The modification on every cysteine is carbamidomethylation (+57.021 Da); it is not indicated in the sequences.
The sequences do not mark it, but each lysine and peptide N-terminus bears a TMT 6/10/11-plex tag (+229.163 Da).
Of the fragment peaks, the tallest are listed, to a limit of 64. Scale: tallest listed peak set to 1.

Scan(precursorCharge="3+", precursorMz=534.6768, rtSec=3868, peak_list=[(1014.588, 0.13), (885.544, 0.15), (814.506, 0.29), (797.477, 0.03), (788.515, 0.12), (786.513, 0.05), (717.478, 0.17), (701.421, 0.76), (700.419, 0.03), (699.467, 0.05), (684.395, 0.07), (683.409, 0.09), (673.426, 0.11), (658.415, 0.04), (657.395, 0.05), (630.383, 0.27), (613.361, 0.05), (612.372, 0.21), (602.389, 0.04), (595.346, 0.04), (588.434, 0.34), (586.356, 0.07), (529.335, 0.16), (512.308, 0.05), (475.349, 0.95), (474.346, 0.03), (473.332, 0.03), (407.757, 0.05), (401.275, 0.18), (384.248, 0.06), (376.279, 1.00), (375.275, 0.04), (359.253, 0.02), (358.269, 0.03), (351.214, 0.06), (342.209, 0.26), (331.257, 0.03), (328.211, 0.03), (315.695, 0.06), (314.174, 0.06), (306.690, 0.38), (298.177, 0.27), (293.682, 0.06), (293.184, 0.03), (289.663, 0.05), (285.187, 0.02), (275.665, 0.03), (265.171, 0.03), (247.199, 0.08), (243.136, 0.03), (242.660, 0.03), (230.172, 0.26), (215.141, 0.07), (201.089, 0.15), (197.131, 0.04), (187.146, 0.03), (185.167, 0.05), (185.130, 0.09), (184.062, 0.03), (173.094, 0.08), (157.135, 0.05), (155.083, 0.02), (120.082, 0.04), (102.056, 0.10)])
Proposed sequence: ISRDLAELVK (0.75)
Assignments: 376.279 y(1); 475.349 y(2); 701.421 b(4); 588.434 y(3); 814.506 b(5); 630.383 y(9)++; 230.172 intact tag; 342.209 b(4)-H2O++; 717.478 y(4); 885.544 b(6); 201.089 int AE; 1014.588 b(7); 788.515 y(5); 673.426 a(4); 102.056 immonium E; 185.130 int LA; 683.409 b(4)-H2O; 173.094 int AE-CO; 684.395 b(4)-NH3; 215.141 int EL-CO; 314.174 int LAE; 351.214 b(4)++; 157.135 int LA-CO; 407.757 b(5)++; 786.513 a(5); 699.467 y(4)-H2O; 797.477 b(5)-NH3; 358.269 y(1)-H2O; 243.136 int EL; 285.187 b(3)-NH3++; 359.253 y(1)-NH3

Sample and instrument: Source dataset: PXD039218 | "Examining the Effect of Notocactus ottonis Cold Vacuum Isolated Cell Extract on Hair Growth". Sample conditions: organism: Mus musculus; material: skin; treatment: vehicle (propylene glycol, ethanol, water); time: 1 week; fraction: 4. Digestion was done with trypsin. Spectra from Q Exactive, fragmentation method HCD.